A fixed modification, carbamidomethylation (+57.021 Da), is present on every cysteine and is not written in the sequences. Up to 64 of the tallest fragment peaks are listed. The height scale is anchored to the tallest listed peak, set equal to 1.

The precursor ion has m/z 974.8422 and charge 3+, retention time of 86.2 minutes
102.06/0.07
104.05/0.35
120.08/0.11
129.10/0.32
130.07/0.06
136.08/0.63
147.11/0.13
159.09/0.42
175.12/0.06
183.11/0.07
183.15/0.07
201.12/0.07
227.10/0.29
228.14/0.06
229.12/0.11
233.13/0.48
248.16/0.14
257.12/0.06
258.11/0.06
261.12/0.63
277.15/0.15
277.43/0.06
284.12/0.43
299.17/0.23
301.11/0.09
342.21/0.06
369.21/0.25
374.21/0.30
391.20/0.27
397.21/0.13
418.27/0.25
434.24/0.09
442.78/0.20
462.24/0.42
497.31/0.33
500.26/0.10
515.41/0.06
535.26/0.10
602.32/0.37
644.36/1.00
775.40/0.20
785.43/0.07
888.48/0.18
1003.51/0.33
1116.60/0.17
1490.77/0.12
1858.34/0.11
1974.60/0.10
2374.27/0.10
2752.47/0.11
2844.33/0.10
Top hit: YINAIAGVNGELSMPYLLDIMPEGITK
Posterior probability: 0.90
Also possible: nothing close
Modifications: none | Molecular formula: C132H212N30O40S2 | Precursor error: +4.4 ppm | Explained intensity: 74% | Bonds covered: 11 of 26 | Protein: Cof-like hydrolase (FUT82_11570, A0A0B7GVP6)
Identified fragments:
147.11	y1
248.16	y2
418.27	y4
644.36	y6
775.40	y7
888.48	y8
1003.51	y9
1116.60	y10
277.15	b2
391.20	b3
462.24	b4
129.10	y1-H2O
201.12	y4-NH3^2+
785.43	b8-NH3
434.24	a4
227.10	internal-PE
228.14	internal-IN
229.12	internal-LD
233.13	internal-PY-CO
261.12	internal-PY
284.12	internal-PEG
299.17	internal-INA
301.11	internal-NGE
374.21	internal-PYL
397.21	internal-PEGI
602.32	internal-PYLLD
102.06	immonium E
104.05	immonium M
136.08	immonium Y

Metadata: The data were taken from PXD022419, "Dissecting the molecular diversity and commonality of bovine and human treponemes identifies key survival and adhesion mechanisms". The proteins had been digested by trypsin. Instrument = Q Exactive.